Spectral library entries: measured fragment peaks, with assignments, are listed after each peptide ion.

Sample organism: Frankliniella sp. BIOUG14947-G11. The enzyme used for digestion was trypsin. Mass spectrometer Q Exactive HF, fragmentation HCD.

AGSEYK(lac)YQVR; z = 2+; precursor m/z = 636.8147
116.9543 = 56
129.0656 = 142 (b(2))
135.0496 = 63
136.0755 = 220 (Y immonium)
145.5256 = 60
156.1017 = 343
170.7150 = 68
171.0755 = 74
173.1280 = 64
175.1188 = 325 (y(1))
181.0972 = 61
182.8284 = 65
185.0916 = 58
187.1439 = 461
189.0867 = 112 (int(SE-CO))
198.0869 = 141 (b(3)-H2O)
199.0708 = 126 (int(SE-H2O))
200.3515 = 94
212.7057 = 136
215.1387 = 289
216.0973 = 143 (b(3))
217.0815 = 158 (int(SE))
235.1070 = 76
247.1074 = 70
274.1866 = 200 (y(2))
275.9405 = 65
286.1749 = 150
301.0063 = 228
327.1294 = 227 (b(4)-H2O)
345.1398 = 67 (b(4))
357.9703 = 65
364.1847 = 110 (int(YK(lac)))
402.2450 = 372 (y(3))
410.9407 = 55
460.8381 = 63
464.7476 = 149 (y(6)^2)
490.1919 = 94 (b(5)-H2O)
493.7635 = 357
503.2930 = 93
529.2848 = 144
563.7787 = 152 (y(8)-H2O^2)
565.3078 = 891 (y(4))
578.3199 = 66
627.8074 = 90 (precursor-H2O^2)
673.3974 = 175
765.4229 = 917 (y(5))
806.7368 = 70
889.4686 = 109
928.4866 = 999 (y(6))
929.4787 = 118
986.5276 = 441
1057.5431 = 457
1058.5309 = 78
Probability correct: 90%